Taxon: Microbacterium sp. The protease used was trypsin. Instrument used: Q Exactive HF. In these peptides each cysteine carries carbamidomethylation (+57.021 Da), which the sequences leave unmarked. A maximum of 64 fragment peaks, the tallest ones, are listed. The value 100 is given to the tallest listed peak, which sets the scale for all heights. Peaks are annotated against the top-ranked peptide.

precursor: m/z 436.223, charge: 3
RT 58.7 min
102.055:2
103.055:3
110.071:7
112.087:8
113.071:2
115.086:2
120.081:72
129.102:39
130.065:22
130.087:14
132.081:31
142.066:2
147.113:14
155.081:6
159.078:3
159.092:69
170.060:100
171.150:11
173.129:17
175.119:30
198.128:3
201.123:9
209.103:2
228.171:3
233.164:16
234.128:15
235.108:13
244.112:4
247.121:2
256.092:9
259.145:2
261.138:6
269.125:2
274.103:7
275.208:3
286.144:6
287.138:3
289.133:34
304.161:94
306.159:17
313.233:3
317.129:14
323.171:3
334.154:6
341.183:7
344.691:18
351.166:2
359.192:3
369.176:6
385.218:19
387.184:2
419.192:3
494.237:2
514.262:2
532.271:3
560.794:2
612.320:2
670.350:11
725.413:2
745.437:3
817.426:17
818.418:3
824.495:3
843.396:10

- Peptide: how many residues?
  A total of 10 residues.

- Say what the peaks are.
  175.119 y1; 304.161 y2; 419.192 y3; 344.691 y5 2+; 560.794 y9 2+; 334.154 b2; 287.138 y2-NH3; 670.350 y5-H2O; 843.396 y7-NH3; 306.159 a2; 385.218 int(DIR); 514.262 int(IRDE); 102.055 E immonium; 112.087 R-NH3 immonium; 120.081 F immonium; 159.092 W immonium

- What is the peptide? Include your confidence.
  1. WFIGDIRDER, probability 0.95

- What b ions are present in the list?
  b2.

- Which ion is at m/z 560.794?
  m/z 560.794 is assigned as y9 2+, that is, the last 9 residues (FIGDIRDER), charge 2+.

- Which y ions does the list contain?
  y1, y2, y3, y5 and y9.

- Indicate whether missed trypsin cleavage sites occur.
  Number missed: 1, directly after R7.